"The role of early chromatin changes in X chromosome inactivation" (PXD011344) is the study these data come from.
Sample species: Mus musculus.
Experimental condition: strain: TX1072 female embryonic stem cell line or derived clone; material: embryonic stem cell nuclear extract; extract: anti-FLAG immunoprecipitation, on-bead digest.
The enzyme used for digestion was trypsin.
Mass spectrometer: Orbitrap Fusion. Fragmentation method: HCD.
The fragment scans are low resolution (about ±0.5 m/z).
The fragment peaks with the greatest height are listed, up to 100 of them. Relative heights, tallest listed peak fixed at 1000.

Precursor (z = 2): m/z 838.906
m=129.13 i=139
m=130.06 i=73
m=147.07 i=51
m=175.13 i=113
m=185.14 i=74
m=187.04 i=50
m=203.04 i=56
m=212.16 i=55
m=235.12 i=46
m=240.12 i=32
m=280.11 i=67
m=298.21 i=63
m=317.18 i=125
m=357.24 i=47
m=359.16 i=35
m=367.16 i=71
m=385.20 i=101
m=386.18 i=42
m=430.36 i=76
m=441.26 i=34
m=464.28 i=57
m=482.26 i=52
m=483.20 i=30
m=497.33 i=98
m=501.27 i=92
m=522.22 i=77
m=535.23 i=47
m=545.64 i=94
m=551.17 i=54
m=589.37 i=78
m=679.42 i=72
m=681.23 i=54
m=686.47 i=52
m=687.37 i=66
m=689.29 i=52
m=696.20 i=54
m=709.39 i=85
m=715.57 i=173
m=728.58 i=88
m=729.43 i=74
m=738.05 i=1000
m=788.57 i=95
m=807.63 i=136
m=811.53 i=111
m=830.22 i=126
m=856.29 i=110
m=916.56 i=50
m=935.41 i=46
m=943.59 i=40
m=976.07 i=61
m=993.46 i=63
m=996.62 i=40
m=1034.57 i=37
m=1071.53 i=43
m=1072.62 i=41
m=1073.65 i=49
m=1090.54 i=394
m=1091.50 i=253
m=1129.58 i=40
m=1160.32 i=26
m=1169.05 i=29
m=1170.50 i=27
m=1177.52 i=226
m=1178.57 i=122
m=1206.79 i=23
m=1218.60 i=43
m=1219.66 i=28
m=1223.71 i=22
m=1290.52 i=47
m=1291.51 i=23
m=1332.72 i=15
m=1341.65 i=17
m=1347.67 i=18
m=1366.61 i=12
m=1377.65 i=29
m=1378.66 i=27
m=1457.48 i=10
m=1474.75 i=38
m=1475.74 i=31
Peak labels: 464.28 is y4; 535.23 is y5; 709.39 is y7; 856.29 is y8; 993.46 is y9; 497.33 is y9++; 1090.54 is y10; 545.64 is y10++; 1177.52 is y11; 589.37 is y11++; 1377.65 is y13; 738.05 is y14++; 788.57 is y15++; 203.04 is b2; 185.14 is b2-H2O; 482.26 is b5-H2O; 359.16 is a4; 175.13 is y1 or a2; 830.22 is parent-H2O++; 1091.50 is y10 isotope; 1178.57 is y11 isotope; 1378.66 is y13 isotope
Candidate: TTPSLSPHFSSATMGR
How sure: secure
Modified residues: none; Elemental formula: C71H113N21O24S; Backbone bonds with an ion: 10 of 15; Protein match: Pleckstrin homology-like domain family B member 2 (Phldb2, Q8K1N2); Position in protein: 900-915; Taxon: Mus musculus; Neutral mass: 1675.797 Da